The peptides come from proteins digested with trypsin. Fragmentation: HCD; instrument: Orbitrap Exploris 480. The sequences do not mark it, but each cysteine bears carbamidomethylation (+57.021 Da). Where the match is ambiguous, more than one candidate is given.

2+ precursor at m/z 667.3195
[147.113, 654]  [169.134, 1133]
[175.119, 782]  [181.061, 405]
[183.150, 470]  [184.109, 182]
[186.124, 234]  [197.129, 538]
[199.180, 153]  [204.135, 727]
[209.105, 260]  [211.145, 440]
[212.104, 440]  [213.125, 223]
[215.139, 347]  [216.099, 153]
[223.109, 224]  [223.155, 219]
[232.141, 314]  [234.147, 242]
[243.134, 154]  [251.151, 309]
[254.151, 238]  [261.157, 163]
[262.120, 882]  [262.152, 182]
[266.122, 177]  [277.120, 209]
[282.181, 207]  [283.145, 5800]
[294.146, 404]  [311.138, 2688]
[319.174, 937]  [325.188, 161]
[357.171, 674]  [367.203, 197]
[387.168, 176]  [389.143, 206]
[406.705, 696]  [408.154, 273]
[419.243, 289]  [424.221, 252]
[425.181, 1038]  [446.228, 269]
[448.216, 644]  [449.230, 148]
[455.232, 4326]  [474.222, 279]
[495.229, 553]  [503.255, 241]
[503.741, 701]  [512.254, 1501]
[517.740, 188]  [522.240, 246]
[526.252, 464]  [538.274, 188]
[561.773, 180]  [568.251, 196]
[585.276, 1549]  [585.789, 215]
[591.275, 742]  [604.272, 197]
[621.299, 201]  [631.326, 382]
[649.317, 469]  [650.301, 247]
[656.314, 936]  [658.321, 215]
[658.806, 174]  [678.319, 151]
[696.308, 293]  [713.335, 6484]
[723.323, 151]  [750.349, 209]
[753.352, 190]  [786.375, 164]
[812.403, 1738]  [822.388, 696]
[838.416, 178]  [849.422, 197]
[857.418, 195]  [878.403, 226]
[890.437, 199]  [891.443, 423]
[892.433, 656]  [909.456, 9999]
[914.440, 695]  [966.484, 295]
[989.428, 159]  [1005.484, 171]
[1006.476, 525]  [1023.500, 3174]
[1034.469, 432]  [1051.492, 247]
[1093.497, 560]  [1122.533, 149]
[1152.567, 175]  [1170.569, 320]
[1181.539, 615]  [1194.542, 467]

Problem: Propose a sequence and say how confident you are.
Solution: YFNPVGAHESGR
Match probability: 99%

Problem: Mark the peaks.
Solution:
m/z 909.456: y9
m/z 713.335: y7
m/z 283.145: a2
m/z 455.232: y9++
m/z 1023.500: y10
m/z 311.138: b2
m/z 812.403: y8
m/z 585.276: y5
m/z 512.254: y10++
m/z 169.134: internal-PV-CO
m/z 425.181: b3
m/z 319.174: y3
m/z 656.314: y6
m/z 262.120: internal-FN
m/z 175.119: y1
m/z 503.741: y10-NH3++
m/z 406.705: y8++
m/z 357.171: y7++
m/z 892.433: y9-NH3
m/z 448.216: y4
m/z 197.129: internal-PV
m/z 1006.476: y10-NH3
m/z 212.104: internal-NP
m/z 891.443: y9-H2O
m/z 1170.569: y11
m/z 232.141: y2
m/z 696.308: y7-NH3
m/z 408.154: b3-NH3
m/z 446.228: y9-H2O++
m/z 209.105: internal-AH
m/z 522.240: b4
m/z 254.151: internal-PVG
m/z 585.789: y11++
m/z 621.299: b5
m/z 604.272: b5-NH3
m/z 568.251: y5-NH3
m/z 184.109: internal-NP-CO
m/z 1152.567: y11-H2O
m/z 658.806: prec-NH3++
m/z 1005.484: y10-H2O
m/z 325.188: internal-PVGA

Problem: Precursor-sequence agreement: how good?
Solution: That is an error of +2.5 ppm, since the calculated m/z is 667.3178.

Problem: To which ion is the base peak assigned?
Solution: The peak at m/z 909.456 is y9: the last 9 residues (PVGAHESGR), charge 1+.

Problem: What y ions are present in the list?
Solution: y1, y2, y3, y4, y5, y6, y7, y8, y9, y10 and y11.

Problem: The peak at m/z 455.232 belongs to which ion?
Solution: Assignment for m/z 455.232: y9++, i.e. the last 9 residues (PVGAHESGR), charge 2+.